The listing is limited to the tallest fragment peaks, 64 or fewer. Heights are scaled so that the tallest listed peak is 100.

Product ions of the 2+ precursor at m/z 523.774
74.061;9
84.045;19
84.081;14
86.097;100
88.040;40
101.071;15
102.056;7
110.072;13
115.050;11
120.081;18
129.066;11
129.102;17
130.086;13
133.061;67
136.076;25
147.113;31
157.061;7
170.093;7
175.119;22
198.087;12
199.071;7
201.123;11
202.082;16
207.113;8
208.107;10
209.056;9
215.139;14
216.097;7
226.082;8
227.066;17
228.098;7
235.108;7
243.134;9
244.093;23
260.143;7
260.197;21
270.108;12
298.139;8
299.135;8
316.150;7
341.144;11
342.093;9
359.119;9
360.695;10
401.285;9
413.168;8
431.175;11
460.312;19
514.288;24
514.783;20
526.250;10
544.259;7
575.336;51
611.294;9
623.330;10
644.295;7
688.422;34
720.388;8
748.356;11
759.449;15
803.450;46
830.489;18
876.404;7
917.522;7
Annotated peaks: 84.05 [imm Q-NH3] | 84.08 [imm K-NH3] | 86.10 [imm L/I] | 88.04 [a1] | 101.07 [imm Q] | 129.10 [y1-H2O] | 130.09 [y1-NH3] | 147.11 [y1] | 201.12 [internal-SL] | 216.10 [a2] | 226.08 [b2-H2O] | 227.07 [b2-NH3] | 244.09 [b2] | 260.20 [y2] | 298.14 [internal-LDS-H2O] | 316.15 [internal-LDS] | 342.09 [b3-NH3] | 359.12 [b3] | 431.18 [internal-DLDS] | 460.31 [y4] | 575.34 [y5] | 688.42 [y6] | 803.45 [y7]
Likeliest peptide: DQDLDSLIK
Posterior probability: 99%
Modifications: none
Molecular formula: C44H75N11O18
Backbone bonds with an ion: 6 of 8
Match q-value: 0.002
Protein: Sciellin (Scel, Q9EQG3)
Protein's organism: Mus musculus
Measured neutral mass: 1045.533 Da
Stretches of unproven order: D1-Q2, S6-L7

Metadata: The analysed material came from Mus musculus. Sample conditions: strain: Pkd1 flox/flox; Pax8rtTA; TetOCre; material: primary kidney cell culture; extract: anti-Anks3 immunoprecipitate, 75 kDa gel band. Cleavage enzyme: trypsin. Acquisition was done on Q Exactive Plus.